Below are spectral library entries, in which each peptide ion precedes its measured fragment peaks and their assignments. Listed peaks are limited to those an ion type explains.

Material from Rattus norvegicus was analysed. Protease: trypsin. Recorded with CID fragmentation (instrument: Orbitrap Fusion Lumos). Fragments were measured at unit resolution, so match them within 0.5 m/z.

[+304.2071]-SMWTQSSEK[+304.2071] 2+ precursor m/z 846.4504
392.26 42 b1
393.16 13 b1 M+1
451.29 63 y1
523.28 39 b2
524.21 17 b2 M+1
580.36 22 y2
667.24 100 y3
668.35 35 y3 M+1
681.40 26 a3
709.36 61 b3
754.44 75 y4
810.37 39 b4
865.50 24 y5-NH3
882.49 28 y5
921.45 13 b5-NH3
938.46 37 b5
983.52 68 y6
1025.46 22 b6
1169.59 26 y7
1224.63 17 b8-NH3
1241.63 24 b8
Confidence: 99%